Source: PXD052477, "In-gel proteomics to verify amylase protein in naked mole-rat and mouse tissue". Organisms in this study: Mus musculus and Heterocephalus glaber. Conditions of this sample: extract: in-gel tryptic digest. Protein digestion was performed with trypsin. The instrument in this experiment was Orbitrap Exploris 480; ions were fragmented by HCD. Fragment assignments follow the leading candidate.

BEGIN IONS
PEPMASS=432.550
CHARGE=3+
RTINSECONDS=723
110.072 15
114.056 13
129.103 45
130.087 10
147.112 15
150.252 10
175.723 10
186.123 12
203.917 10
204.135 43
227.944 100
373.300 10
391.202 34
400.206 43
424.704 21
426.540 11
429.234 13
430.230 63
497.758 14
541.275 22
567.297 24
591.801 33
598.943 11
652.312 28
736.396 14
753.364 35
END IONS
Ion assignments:
H immonium 110.072
b1+ 114.056
y1-H2O+ 129.103
y1-NH3+ 130.087
y1+ 147.112
y2-H2O+ 186.123
y2+ 204.135
b8-H2O++ 424.704
y8++ 429.234
y4+ 430.230
y9++ 497.758
y10++ 541.275
y11++ 591.801
Top candidate: [Acetyl]-ATSHVRGDPEGK
Confidence: confident, 99%
Modifications: acetylation on the N-terminus
Matched intensity: 49%
Bond coverage: 7 of 11
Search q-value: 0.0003
Neutral mass: 1294.628 Da
Order not shown by the fragments: V5-D8, P9-E10